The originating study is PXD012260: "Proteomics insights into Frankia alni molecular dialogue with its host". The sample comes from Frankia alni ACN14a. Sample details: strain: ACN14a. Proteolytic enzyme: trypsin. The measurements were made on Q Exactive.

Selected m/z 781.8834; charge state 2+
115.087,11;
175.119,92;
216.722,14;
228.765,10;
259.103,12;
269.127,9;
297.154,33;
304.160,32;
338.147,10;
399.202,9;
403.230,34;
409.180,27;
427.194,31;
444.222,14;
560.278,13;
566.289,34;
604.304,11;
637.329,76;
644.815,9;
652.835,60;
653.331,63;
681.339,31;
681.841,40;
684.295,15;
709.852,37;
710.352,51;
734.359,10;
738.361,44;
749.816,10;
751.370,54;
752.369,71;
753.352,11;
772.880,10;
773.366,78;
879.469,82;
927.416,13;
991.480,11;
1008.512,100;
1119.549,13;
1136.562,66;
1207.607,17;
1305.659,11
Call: SGGGPAQEKNAYVER, 0.99
Mods: none
Elemental formula: C65H103N21O24
Error: +2.4 ppm
Matched intensity: 85%
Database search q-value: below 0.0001
Observed mass: 1561.752 Da
Order not fixed by the main ion series: none
Marked peaks:
115.087,11 (n/a);
175.119,92 (y1);
216.722,14 (n/a);
228.765,10 (n/a);
259.103,12 (b4);
269.127,9 (n/a);
297.154,33 (internal PAQ);
304.160,32 (y2);
338.147,10 (b5-H2O);
399.202,9 (n/a);
403.230,34 (y3);
409.180,27 (b6-H2O);
427.194,31 (b6);
444.222,14 (n/a);
560.278,13 (y9-NH3^2);
566.289,34 (y4);
604.304,11 (y10^2);
637.329,76 (y5);
644.815,9 (n/a);
652.835,60 (y11^2);
653.331,63 (y11^2 isotope);
681.339,31 (y12^2);
681.841,40 (y12^2 isotope);
684.295,15 (b8);
709.852,37 (y13^2);
710.352,51 (y13^2 isotope);
734.359,10 (n/a);
738.361,44 (y14^2);
749.816,10 (n/a);
751.370,54 (y6);
752.369,71 (n/a);
753.352,11 (n/a);
772.880,10 (prec-H2O^2);
773.366,78 (prec-NH3^2);
879.469,82 (y7);
927.416,13 (n/a);
991.480,11 (y8-NH3);
1008.512,100 (y8);
1119.549,13 (y9-NH3);
1136.562,66 (y9);
1207.607,17 (y10);
1305.659,11 (n/a)